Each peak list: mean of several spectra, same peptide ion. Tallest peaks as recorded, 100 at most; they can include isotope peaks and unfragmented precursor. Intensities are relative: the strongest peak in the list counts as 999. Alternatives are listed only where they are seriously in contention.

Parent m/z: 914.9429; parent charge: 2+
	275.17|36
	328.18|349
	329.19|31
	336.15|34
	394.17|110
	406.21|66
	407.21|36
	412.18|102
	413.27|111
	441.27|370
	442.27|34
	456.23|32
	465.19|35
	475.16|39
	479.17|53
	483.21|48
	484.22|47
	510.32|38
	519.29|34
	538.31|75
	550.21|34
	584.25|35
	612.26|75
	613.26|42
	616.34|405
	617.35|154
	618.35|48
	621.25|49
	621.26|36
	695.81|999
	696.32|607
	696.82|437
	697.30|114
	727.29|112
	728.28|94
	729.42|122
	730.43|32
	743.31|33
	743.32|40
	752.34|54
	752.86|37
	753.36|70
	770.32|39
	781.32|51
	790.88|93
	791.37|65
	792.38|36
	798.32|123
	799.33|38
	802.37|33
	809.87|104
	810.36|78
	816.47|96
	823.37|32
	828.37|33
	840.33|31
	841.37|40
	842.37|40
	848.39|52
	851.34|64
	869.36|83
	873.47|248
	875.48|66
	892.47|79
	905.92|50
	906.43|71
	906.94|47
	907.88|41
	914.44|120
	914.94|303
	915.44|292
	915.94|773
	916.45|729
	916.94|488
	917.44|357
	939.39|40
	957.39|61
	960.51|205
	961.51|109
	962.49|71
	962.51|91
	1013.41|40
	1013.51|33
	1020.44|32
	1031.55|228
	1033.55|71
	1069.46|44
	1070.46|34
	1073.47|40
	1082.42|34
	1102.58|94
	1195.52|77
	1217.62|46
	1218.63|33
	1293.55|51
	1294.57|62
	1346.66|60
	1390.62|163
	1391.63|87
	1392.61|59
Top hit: FTYAEDAASGSLPLMQK
Confidence: 0.99
Elemental formula: C81H125N19O27S; Calculated mass: 1827.8713 Da; Order not shown by the fragments: F1-T2, Q16-K17
Fragment annotation:
* 616.34 = y5
* 914.94 = precursor²⁺
* 915.44 = precursor²⁺ iso1
* 873.47 = y8
* 1031.55 = y10
* 960.51 = y9
* 617.35 = y5 iso1
* 798.32 = b7
* 729.42 = y6
* 727.29 = b6
* 394.17 = b3-H2O
* 961.51 = y9 iso1
* 412.18 = b3
* 816.47 = y7
* 1102.58 = y11
* 728.28 = b6 iso1
* 790.88 = y15²⁺
* 962.51 = y9 iso2
* 869.36 = b8
* 1195.52 = b12-H2O
* 612.26 = b5
* 906.43 = precursor-NH3²⁺
* 406.21 = y3
* 791.37 = y15²⁺ iso1
* 851.34 = b8-H2O
* 1346.66 = y13
* 479.17 = internal-YAED
* 905.92 = precursor-H2O²⁺
* 483.21 = b4
* 618.35 = y5 iso2
* 906.94 = precursor-NH3²⁺ iso1
* 1217.62 = y12
* 613.26 = b5 iso1
* 1013.41 = b10
* 842.37 = a8 iso1
* 841.37 = a8
* 770.32 = a7
* 799.33 = b7 iso1
* 407.21 = y3 iso1
* 275.17 = y2
* 465.19 = internal-TYAE
* 519.29 = y4
* 1082.42 = b11-H2O
* 336.15 = internal-TYA
* 1013.51 = y10-H2O
* 1218.63 = y12 iso1
* 730.43 = y6 iso1

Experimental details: Sample species: Zea mays. Dissociation method: CID.